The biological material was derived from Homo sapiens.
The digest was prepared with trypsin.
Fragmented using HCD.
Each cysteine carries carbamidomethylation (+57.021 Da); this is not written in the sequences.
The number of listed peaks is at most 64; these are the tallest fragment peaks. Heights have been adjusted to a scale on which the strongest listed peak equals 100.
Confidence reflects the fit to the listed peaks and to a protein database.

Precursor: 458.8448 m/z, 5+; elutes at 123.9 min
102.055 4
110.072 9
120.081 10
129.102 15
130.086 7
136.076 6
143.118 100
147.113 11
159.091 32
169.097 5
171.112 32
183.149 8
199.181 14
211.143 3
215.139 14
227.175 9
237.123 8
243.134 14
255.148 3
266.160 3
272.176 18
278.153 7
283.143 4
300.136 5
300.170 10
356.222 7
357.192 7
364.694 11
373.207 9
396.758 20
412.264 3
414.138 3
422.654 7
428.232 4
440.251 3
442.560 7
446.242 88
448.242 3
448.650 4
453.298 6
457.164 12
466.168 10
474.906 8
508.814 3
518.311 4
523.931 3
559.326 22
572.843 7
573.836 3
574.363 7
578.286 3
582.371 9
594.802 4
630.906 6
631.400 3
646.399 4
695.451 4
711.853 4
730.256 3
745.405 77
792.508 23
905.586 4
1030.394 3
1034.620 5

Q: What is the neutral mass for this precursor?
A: Mass (neutral) 2289.188 Da, computed as (m/z − 1.00728) × 5.

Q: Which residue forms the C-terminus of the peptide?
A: The residue is lysine (K).

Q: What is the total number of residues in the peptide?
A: It contains 21 residues.

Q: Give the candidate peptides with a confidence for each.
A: SSHCGSNNSVLLELPIGLHKK (99%)

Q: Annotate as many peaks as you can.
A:
792.508	y7
396.758	y7^2
129.102	y1-18
457.164	b9-18^2
147.113	y1
466.168	b9^2
110.072	immonium H
582.371	y5
574.363	y10^2
130.086	y1-17
422.654	b8^2
630.906	y11^2
453.298	y8^2
1034.620	y9
518.311	internal-PIGLH
102.055	immonium E
695.451	y6
646.399	internal-PIGLHK
905.586	y8
508.814	y9-18^2
412.264	y3
414.138	b8-17^2
730.256	b7
1030.394	b10
Another precursor seems to contribute: AVWLPAMK (2+), giving b2 171.112, y2 278.153, b3 357.192, y4 446.242, y5 559.326, y6 745.405